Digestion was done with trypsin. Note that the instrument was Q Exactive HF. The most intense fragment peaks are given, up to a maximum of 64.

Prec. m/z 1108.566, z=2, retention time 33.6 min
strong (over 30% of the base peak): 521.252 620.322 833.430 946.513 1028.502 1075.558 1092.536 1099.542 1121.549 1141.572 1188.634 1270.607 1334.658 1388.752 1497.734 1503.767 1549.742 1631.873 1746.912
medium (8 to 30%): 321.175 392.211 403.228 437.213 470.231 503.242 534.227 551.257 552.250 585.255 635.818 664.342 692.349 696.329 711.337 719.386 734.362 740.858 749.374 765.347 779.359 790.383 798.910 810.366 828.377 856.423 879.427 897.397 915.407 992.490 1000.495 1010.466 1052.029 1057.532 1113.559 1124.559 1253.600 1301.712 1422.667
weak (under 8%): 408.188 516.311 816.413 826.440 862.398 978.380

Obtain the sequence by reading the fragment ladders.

Charge 2+ and m/z 1108.566 put the neutral mass of the precursor at 2215.117 Da.

y fragments, read from the C-terminus, starting with one water and one proton (19.018):
y? 321.175: +302.157 = a gap, left open
y? 392.211: +71.036 = A
y? 521.252: +129.041 = E
y? 620.322: +99.070 = V
y? 719.386: +99.064 = V
y? 833.430: +114.044 = N
y? 946.513: +113.083 = L/I
y? 1075.558: +129.045 = E
y? 1188.634: +113.076 = L/I
y? 1301.712: +113.078 = L/I
y? 1388.752: +87.040 = S
y? 1503.767: +115.015 = D
y? 1631.873: +128.106 = K
y? 1746.912: +115.039 = D
Beyond the last y ion, up to the whole peptide (MH+): 469.21 = a gap, left open

b ladder as read from the N-terminus, with a proton (1.007) as the base:
b? 470.231: +469.224 = a gap, left open
b? 585.255: +115.024 = D
b? 828.377: +243.122 = tentatively D + K, or R + S, order unknown
b? 915.407: +87.030 = S
b? 1028.502: +113.095 = L/I
b? 1141.572: +113.070 = L/I
b? 1270.607: +129.035 = E
b? 1497.734: +227.127 = tentatively A + R, or L/I + N, or Q + V, order unknown

These singly charged ions give only part of the sequence: [469.224]DKDSLLELNVVEA[302.157]. I and L are not distinguished.

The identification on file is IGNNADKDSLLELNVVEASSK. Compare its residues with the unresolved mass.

469.224 Da is IGNNA, whose residues add up to 469.228.
302.157 Da is SSK, whose residues add up to 302.159.
The peptide's calculated mass is 2215.133 Da.

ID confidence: near certain
Peaks accounted for: y3 (321.175), y4 (392.211), y5 (521.252), y6 (620.322), y7 (719.386), y8 (833.430), y9 (946.513), y10 (1075.558), y11 (1188.634), y12 (1301.712), y13 (1388.752), y14 (1503.767), y15 (1631.873), y16 (1746.912), y20++ (1052.029), b5 (470.231), b6 (585.255), b8 (828.377), b9 (915.407), b10 (1028.502), b11 (1141.572), b12 (1270.607), b12++ (635.818), b13++ (692.349), b14 (1497.734), b14++ (749.374), b15++ (798.910), y5-H2O (503.242), y8-NH3 (816.413), y10-H2O (1057.532), b7-NH3 (696.329), b8-H2O (810.366), b9-H2O (897.397), b10-H2O (1010.466), b11-NH3 (1124.559), b12-NH3 (1253.600), b14-NH3++ (740.858), b15-NH3++ (790.383), a10 (1000.495), precursor-H2O++ (1099.542)